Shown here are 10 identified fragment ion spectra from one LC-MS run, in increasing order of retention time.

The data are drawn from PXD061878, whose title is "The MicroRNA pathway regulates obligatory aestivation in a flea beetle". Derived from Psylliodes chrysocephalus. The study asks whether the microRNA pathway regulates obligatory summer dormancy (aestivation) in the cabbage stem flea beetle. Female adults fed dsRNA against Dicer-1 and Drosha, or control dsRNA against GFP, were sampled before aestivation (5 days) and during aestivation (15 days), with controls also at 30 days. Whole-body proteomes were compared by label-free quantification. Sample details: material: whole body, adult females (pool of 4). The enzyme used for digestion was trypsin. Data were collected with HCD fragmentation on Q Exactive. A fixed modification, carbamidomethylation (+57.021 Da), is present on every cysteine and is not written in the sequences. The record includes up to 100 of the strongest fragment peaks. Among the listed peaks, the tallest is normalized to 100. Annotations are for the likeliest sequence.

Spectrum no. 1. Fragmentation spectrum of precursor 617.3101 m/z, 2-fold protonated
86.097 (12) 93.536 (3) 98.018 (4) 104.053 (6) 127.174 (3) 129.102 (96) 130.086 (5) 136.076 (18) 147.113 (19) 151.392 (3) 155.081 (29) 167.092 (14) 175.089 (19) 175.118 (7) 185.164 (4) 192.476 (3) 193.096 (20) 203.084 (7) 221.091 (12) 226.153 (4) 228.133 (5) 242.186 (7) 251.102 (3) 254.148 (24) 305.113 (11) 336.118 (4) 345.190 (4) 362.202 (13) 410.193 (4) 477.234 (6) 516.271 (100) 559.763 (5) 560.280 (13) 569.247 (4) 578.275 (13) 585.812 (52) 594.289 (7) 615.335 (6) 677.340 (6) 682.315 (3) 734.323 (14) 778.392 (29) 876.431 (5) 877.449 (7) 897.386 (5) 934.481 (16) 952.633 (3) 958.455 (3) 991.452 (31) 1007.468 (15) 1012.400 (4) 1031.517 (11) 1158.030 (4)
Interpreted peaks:
y1 147.11
y3 362.20
y4 477.23
y5 578.28
y6 677.34
y7 778.39
y8 877.45
y9 934.48
y10++ 516.27
b2 203.08
y1-H2O 129.10
y1-NH3 130.09
a2 175.09
internal PGV 254.15
Imm-M 104.05
Match: MAPGVTVTN[Deamidated]SQK - very likely

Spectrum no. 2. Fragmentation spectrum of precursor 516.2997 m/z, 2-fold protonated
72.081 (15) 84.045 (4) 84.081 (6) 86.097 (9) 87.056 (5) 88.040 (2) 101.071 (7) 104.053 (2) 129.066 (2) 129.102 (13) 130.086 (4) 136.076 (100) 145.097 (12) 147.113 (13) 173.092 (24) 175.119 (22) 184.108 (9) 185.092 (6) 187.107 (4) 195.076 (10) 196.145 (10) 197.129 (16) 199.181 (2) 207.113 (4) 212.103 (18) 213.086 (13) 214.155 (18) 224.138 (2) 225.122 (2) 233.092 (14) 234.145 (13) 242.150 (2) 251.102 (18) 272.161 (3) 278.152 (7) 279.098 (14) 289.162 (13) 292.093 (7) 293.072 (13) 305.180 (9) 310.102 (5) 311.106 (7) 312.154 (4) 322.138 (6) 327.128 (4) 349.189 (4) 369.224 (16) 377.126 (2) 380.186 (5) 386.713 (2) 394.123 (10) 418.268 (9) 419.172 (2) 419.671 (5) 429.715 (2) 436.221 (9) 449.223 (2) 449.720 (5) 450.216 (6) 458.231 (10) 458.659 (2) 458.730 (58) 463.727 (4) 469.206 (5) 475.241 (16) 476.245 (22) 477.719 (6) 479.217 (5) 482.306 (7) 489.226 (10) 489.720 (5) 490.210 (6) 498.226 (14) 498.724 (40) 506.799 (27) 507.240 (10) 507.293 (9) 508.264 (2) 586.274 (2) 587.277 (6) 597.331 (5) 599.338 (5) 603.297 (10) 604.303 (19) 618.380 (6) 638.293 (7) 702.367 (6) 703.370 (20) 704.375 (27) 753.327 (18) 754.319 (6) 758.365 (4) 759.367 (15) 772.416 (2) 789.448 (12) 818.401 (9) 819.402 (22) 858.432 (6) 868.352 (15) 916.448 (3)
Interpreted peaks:
y1 147.11
y2 234.15
y3 305.18
y4 418.27
y6 618.38
y8 789.45
b2 242.15
y1-H2O 129.10
y1-NH3 130.09
y8-NH3 772.42
y8-NH3++ 386.71
b2-H2O 224.14
b2-NH3 225.12
a1 101.07
a2 214.16
precursor-H2O++ 506.80
Imm-V 72.08
Imm-Q-NH3 84.05
Imm-K-NH3 84.08
Imm-L/I 86.10
Imm-N 87.06
Match: QIGNTVLASK selected as M+1 - very likely

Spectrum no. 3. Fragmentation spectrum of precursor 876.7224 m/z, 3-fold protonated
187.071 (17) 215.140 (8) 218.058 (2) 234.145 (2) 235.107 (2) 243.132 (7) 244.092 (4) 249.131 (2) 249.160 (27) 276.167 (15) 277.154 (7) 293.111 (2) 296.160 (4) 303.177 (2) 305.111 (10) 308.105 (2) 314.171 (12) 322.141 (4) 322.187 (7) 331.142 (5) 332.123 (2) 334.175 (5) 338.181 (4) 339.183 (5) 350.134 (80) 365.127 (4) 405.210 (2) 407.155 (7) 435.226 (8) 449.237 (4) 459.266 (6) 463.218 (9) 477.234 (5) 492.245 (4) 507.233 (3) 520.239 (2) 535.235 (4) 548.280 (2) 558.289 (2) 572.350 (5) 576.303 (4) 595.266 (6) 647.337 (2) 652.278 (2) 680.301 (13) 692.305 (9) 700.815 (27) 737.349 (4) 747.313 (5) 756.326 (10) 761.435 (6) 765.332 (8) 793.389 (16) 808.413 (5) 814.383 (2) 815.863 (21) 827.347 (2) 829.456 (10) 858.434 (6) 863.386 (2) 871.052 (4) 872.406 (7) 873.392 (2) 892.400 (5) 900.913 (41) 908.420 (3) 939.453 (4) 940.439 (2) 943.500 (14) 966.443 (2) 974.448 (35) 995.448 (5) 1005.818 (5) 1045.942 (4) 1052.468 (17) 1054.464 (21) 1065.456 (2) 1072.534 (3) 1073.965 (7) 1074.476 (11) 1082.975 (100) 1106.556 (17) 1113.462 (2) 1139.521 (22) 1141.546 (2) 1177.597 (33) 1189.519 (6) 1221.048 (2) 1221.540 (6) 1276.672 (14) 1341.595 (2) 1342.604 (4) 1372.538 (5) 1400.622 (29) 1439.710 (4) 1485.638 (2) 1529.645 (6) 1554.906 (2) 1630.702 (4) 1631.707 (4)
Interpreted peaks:
y2 276.17
y3 405.21
y6 680.30
y7 793.39
y8 908.42
y9 995.45
y10 1052.47
y11 1189.52
y11++ 595.27
y12++ 652.28
y13 1400.62
y13++ 700.82
y14 1529.65
y14++ 765.33
y15 1630.70
y15++ 815.86
y16++ 872.41
y17++ 900.91
y19++ 1054.46
y20++ 1082.98
y21++ 1139.52
y22++ 1221.05
b2 187.07
b3 350.13
b4 463.22
b5 520.24
b7 827.35
y13-NH3++ 692.31
y14-H2O++ 756.33
y16-H2O++ 863.39
y17-NH3++ 892.40
y19-NH3++ 1045.94
y20-H2O++ 1073.97
y20-NH3++ 1074.48
b3-H2O 332.12
a3 322.14
a4 435.23
a5 492.25
internal LT 215.14
internal GC 218.06
internal YI-CO 249.16
internal YI 277.15
internal EY 293.11
internal CF 308.11
internal IGC 331.14
internal YIG 334.18
internal GCF 365.13
y22++ 13C 1221.54
y15 13C 1631.71
Match: GEYIGCFGLTEPNHGSDIGSMETR selected as M+1 - near certain

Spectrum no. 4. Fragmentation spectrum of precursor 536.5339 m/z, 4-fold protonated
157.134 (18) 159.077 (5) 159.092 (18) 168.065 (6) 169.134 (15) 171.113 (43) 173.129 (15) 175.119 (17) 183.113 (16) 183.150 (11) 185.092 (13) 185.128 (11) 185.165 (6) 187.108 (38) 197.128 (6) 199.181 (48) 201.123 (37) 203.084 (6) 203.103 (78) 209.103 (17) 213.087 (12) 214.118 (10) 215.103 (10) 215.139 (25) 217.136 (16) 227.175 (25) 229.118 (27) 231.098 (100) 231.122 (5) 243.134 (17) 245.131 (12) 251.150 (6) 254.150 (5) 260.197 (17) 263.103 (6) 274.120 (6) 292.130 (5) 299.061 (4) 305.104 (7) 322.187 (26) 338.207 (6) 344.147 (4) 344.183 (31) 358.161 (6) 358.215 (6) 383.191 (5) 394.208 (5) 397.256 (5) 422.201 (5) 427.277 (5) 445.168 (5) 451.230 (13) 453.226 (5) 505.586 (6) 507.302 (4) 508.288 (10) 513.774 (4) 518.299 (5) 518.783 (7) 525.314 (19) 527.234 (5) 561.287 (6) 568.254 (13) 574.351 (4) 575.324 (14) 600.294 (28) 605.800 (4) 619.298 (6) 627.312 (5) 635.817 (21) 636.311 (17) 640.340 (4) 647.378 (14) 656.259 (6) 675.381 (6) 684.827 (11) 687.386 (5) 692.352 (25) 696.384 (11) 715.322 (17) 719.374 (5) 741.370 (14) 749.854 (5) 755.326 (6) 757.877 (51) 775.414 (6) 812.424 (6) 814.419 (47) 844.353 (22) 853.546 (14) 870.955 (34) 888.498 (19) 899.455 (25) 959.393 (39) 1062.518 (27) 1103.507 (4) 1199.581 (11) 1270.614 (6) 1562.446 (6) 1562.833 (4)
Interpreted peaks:
y2 260.20
y3 397.26
y4 525.31
y5 640.34
y5+++ 214.12
y7 812.42
y8 899.46
y9 1062.52
y10 1199.58
y10++ 600.29
y11 1270.61
y11++ 635.82
y12++ 692.35
y13++ 757.88
y13+++ 505.59
y14++ 814.42
y15++ 870.96
b2 171.11
y4-H2O 507.30
y4-NH3 508.29
b3-H2O 254.15
b4-H2O 383.19
internal LAH 322.19
internal TEL 344.18
internal LLM 358.22
internal MLAH 453.23
Match: AVTELLMLAHYSATDQHIK selected as M+2 - near certain

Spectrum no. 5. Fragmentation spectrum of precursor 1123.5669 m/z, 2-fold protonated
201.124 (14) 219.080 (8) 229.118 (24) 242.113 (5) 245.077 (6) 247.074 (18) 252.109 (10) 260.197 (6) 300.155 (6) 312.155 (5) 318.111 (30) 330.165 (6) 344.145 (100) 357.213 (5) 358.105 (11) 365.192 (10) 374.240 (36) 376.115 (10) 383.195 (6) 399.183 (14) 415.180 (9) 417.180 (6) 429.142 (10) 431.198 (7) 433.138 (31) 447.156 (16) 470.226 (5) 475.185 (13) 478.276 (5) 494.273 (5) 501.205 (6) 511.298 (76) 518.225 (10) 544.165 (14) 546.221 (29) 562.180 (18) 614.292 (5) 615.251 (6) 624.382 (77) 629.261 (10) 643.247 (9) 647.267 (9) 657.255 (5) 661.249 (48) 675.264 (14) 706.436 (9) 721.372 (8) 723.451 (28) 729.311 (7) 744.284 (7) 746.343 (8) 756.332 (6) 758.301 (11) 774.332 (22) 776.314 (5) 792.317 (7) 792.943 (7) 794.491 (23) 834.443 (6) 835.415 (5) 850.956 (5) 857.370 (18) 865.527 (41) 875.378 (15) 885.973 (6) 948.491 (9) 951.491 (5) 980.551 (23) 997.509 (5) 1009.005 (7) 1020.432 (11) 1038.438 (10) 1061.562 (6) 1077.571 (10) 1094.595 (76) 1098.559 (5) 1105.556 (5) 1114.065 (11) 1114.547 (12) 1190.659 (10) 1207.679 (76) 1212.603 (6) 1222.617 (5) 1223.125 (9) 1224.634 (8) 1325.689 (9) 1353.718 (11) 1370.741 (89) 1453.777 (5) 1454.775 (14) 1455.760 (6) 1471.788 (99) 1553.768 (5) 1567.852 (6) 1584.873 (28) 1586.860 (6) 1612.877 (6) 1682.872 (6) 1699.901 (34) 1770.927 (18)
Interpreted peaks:
y2 260.20
y3 374.24
y4 511.30
y5 624.38
y6 723.45
y7 794.49
y8 865.53
y9 980.55
y10 1094.60
y11 1207.68
y12 1370.74
y13 1471.79
y14 1584.87
y14++ 792.94
y15 1699.90
y16 1770.93
y16++ 885.97
y17++ 951.49
y18++ 1009.01
b2 229.12
b3 344.15
b4 475.19
b5 546.22
b6 661.25
b7 774.33
b8 875.38
b9 1038.44
y3-NH3 357.21
y4-NH3 494.27
y10-NH3 1077.57
y11-NH3 1190.66
y12-NH3 1353.72
y13-H2O 1453.78
y13-NH3 1454.78
y14-NH3 1567.85
y15-NH3 1682.87
b8-H2O 857.37
b9-H2O 1020.43
a2 201.12
a5 518.23
a7 746.34
precursor-H2O++ 1114.07
precursor-NH3++ 1114.55
internal DM-CO 219.08
internal ED 245.08
internal DM 247.07
internal HN 252.11
internal ADL 300.16
internal DLT-H2O 312.16
internal DMA 318.11
internal DLT 330.17
internal EDM-H2O 358.11
internal LHN 365.19
internal EDM 376.12
internal MADL 431.20
internal DMAD 433.14
internal EDMA 447.16
internal LHNL 478.28
Match: VEDMADLTYLNDAAVLHNLK selected as M+1 - near certain

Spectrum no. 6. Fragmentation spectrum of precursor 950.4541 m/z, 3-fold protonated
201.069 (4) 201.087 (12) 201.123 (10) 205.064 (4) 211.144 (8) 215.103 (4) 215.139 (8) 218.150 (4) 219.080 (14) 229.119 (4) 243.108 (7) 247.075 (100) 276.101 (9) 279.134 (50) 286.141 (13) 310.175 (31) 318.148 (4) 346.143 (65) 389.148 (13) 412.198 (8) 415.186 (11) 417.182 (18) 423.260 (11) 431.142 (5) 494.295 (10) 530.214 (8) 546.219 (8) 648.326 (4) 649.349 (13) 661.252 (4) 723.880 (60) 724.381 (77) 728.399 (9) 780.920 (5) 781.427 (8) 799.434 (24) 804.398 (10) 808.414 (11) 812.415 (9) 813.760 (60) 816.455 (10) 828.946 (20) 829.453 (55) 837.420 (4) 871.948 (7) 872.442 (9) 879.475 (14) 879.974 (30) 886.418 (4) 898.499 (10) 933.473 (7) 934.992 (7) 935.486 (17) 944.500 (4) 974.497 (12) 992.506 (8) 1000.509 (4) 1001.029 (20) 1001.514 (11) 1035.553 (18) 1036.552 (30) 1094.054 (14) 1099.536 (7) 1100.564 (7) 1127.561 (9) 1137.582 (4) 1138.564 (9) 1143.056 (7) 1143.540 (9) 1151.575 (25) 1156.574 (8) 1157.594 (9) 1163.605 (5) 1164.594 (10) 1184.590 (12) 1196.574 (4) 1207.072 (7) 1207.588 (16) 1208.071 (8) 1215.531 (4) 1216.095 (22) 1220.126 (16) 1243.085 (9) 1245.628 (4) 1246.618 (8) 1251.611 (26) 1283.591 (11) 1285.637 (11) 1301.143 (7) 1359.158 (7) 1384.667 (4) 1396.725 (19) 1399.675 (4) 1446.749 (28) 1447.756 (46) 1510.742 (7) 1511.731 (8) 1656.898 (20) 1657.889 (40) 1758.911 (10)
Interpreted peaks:
y2 310.18
y3 423.26
y4 494.30
y6 728.40
y7 799.43
y8 898.50
y9 1035.55
y10 1163.61
y12 1446.75
y12++ 723.88
y16++ 944.50
y17++ 1001.51
y24++ 1359.16
b2 247.08
b3 346.14
b4 417.18
b5 546.22
b6 661.25
y7-H2O 781.43
y15-NH3++ 871.95
y16-H2O++ 935.49
y17-H2O++ 992.51
y20-H2O++ 1143.06
y20-NH3++ 1143.54
y21-H2O++ 1207.59
y21-NH3++ 1208.07
y22-H2O++ 1243.09
a2 219.08
a3 318.15
internal DVA 286.14
internal PWQ 412.20
internal AEDD 431.14
internal PWQHV 648.33
y12++ 13C 724.38
y15-NH3++ 13C 872.44
y9 13C 1036.55
y12 13C 1447.76
Match: MDVAEDDANQSP[Oxidation]LPWQHVASFALYK selected as M+1 - very likely

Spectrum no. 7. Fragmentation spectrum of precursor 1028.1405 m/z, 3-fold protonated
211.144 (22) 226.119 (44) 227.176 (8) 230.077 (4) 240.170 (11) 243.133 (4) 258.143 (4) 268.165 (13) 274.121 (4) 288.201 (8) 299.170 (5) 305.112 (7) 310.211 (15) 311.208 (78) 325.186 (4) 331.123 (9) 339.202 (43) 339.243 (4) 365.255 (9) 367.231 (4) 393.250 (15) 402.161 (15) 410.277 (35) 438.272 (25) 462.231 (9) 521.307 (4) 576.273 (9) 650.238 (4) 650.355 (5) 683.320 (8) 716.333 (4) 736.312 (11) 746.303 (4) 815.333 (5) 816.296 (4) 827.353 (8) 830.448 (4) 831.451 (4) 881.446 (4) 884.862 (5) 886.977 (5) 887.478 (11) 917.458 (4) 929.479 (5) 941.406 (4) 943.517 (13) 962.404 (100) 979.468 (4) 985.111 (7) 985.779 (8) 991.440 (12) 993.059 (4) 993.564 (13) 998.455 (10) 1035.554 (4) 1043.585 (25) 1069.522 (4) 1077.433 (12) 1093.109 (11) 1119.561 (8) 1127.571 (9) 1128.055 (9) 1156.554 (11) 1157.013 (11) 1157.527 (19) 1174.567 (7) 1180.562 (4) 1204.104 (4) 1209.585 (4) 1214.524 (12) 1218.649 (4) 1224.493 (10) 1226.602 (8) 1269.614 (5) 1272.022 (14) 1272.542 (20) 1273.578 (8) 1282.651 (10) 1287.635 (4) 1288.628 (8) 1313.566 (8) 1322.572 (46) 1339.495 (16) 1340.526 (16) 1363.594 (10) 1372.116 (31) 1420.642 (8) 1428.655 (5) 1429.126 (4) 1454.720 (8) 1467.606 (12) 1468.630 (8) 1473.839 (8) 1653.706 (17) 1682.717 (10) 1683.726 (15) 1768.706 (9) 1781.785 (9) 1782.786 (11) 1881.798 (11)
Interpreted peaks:
y3 462.23
y4 576.27
y5 736.31
y7 962.40
y8 1077.43
y9 1224.49
y11 1467.61
y12 1653.71
y12++ 827.35
y13 1768.71
y13++ 884.86
y14 1881.80
y14++ 941.41
y18++ 1157.01
y19++ 1214.52
y20++ 1272.02
y21++ 1322.57
y22++ 1372.12
y23++ 1428.66
y24+++ 985.11
b3 226.12
b4 339.20
b5 438.27
y2-H2O 258.14
y21-H2O++ 1313.57
y22-NH3++ 1363.59
y24-NH3++ 1468.63
b6-H2O 521.31
a4 311.21
a5 410.28
internal PI 211.14
internal IL 227.18
internal GPI 268.17
internal PIV 310.21
internal GPIV 367.23
internal PECNWE 816.30
Match: AGPIVTDDGNFILDWKDFDPECNWEK selected as M+1 - near certain

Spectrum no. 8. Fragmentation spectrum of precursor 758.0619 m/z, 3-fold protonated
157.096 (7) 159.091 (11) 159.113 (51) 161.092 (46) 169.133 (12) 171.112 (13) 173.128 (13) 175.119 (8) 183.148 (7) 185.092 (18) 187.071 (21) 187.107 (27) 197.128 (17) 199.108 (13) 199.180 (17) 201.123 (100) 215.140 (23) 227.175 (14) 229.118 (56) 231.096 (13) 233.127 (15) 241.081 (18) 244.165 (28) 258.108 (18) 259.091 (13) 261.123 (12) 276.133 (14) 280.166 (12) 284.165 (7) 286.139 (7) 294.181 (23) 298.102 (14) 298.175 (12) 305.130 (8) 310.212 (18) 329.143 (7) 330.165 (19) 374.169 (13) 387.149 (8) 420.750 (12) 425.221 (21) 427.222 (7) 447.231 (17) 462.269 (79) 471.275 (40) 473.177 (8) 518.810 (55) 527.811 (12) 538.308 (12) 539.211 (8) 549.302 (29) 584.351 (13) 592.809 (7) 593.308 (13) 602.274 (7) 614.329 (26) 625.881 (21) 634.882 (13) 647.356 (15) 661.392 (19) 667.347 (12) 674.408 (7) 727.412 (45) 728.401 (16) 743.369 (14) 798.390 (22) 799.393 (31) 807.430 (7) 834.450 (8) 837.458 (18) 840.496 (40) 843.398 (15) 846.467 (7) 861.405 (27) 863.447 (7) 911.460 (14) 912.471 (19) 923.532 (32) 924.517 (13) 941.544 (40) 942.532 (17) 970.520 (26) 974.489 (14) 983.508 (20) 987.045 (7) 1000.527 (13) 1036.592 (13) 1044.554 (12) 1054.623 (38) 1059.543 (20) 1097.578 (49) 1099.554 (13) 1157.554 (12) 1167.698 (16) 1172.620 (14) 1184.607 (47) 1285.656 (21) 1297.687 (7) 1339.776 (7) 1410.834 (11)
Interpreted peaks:
y2 161.09
b6 614.33
b7 727.41
b8 840.50
b8++ 420.75
b9 941.54
b9++ 471.28
b10 1054.62
b10++ 527.81
b11 1167.70
b11++ 584.35
b12++ 634.88
b13 1339.78
b14 1410.83
y4-H2O 329.14
b9-H2O 923.53
b9-NH3 924.52
b9-H2O++ 462.27
b10-H2O++ 518.81
b12-H2O++ 625.88
b13-H2O++ 661.39
b19-NH3++ 983.51
internal GEA 258.11
internal IDT 330.17
internal QEE 387.15
Match: RIDTGALITLLTAAQEEEGEAA - very likely

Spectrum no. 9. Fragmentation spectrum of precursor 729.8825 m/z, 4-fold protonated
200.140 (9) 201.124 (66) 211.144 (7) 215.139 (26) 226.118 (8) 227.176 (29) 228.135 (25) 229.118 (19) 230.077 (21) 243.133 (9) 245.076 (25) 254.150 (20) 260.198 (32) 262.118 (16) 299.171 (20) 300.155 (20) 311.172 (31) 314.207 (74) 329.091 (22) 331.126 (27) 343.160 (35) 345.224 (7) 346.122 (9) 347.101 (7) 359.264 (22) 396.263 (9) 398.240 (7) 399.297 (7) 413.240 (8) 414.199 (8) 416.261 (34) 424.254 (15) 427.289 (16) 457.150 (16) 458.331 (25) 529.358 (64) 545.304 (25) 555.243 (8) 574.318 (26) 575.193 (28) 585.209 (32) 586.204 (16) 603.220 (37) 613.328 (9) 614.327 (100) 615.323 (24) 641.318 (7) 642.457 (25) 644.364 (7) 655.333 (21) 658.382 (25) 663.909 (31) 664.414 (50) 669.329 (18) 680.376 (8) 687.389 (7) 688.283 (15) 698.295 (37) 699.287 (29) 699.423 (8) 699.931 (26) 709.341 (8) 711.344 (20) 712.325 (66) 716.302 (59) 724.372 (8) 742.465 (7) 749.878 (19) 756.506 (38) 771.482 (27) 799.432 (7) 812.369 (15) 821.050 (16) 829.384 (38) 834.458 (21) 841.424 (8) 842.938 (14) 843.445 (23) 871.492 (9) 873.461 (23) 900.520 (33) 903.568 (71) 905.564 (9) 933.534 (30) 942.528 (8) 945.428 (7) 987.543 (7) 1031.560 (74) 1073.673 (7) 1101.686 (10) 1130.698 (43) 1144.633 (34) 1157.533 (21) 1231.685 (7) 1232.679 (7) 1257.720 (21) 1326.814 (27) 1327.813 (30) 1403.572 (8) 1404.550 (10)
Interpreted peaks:
y2 260.20
y3 359.26
y4 458.33
y6 642.46
y7 756.51
y8 903.57
y10 1073.67
y11 1130.70
y13 1326.81
y13++ 663.91
y14++ 699.42
b3 347.10
b5 603.22
b6 716.30
b7 829.38
b12 1403.57
b3-H2O 329.09
b4-H2O 457.15
b5-H2O 585.21
b6-H2O 698.30
b6-NH3 699.29
b7-NH3 812.37
internal GGI 228.14
internal PVG 254.15
internal NLA 299.17
internal DIA 300.16
internal PVGG 311.17
internal TND 331.13
internal NDI 343.16
internal DET 346.12
internal NLAV 398.24
internal NDIA 414.20
internal PVGGI 424.25
y13++ 13C 664.41
y14++ 13C 699.93
y13 13C 1327.81
Match: EGCQQLIDETNDIAPVGGIFNLAVVLK selected as M+3 - very likely

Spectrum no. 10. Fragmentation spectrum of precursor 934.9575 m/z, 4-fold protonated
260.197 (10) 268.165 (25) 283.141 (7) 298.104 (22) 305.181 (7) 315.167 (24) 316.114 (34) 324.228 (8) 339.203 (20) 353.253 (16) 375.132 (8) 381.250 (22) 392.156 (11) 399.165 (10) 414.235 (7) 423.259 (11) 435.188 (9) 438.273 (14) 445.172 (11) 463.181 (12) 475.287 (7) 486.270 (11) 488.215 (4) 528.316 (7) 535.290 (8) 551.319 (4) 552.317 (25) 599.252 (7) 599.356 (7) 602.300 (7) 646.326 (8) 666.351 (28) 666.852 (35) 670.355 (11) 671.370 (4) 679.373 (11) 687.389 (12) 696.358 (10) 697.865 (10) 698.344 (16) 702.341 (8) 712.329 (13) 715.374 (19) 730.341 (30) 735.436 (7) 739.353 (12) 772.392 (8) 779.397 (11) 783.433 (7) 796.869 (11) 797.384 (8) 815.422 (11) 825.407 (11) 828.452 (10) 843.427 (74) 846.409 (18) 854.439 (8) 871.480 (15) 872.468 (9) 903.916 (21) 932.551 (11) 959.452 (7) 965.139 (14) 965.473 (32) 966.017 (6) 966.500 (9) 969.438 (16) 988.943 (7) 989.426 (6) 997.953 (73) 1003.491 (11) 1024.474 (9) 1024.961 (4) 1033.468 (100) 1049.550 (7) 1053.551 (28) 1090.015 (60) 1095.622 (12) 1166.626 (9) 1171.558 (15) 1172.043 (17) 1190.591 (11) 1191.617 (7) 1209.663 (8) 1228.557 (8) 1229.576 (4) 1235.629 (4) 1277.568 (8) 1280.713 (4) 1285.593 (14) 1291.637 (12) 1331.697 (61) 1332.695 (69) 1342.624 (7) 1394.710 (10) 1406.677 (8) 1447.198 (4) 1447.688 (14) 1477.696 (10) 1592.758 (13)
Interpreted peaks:
y2 260.20
y3 423.26
y4 551.32
y5 679.37
y9 1190.59
y10 1291.64
y10++ 646.33
y11 1406.68
y12 1477.70
y12++ 739.35
y13 1592.76
y13++ 796.87
y14++ 846.41
y15++ 903.92
y16++ 969.44
y17++ 997.95
y18++ 1033.47
y19++ 1090.02
y20++ 1171.56
y21++ 1228.56
y22++ 1285.59
y25++ 1447.20
y25+++ 965.14
b3 316.11
b4 463.18
b7 730.34
b8 843.43
b10 1053.55
b11 1166.63
b12 1280.71
b13 1394.71
y17-H2O++ 988.94
y17-NH3++ 989.43
y18-H2O++ 1024.47
y18-NH3++ 1024.96
b3-H2O 298.10
b4-H2O 445.17
b6-H2O 599.25
b7-H2O 712.33
b8-H2O 825.41
a4 435.19
a7 702.34
internal PGL 268.17
internal LIP 324.23
internal AGMD 375.13
internal PGLI 381.25
internal NNY 392.16
internal PLIN 438.27
internal PLINN 552.32
internal PLINNY 715.37
y25+++ 13C 965.47
y25++ 13C 1447.69
Match: EGEFPGLIPLINNYLAGMDVDADTHCTIQQYLK selected as M+1 - near certain